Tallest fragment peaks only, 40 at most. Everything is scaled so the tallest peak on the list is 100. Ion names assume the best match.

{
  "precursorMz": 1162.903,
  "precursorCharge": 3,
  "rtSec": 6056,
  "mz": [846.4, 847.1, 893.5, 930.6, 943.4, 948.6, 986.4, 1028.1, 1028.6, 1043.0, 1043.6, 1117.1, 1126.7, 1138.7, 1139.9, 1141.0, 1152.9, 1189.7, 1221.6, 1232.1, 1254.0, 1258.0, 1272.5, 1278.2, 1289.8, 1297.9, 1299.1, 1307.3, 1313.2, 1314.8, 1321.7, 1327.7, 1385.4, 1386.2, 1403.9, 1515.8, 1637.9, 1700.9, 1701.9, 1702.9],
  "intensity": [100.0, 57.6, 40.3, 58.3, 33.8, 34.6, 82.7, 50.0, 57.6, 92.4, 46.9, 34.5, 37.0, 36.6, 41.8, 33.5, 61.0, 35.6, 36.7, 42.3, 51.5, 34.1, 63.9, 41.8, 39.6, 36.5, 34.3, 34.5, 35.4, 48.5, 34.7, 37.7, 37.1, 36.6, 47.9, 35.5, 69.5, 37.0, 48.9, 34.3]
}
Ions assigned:
y8 1289.8
y10 1515.8
y25+++ 1028.1
b16++ 986.4
b17++ 1043.0
b20++ 1221.6
b21++ 1278.2
b22++ 1321.7
Interpretation: [TMTpro]-TTGSEASSGMTHEN[Deamidated]YIILEDLSFSC[Carbamidomethyl]K[TMTpro]
Probability correct: 0.70
Measured neutral mass: 3485.687 Da

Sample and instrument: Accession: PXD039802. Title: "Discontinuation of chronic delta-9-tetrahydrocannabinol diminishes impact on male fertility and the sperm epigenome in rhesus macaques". Taxon: Macaca mulatta. Proteins were cut into peptides with trypsin. Analysis was carried out on Orbitrap Fusion. Fragment m/z values are accurate only to about 0.5.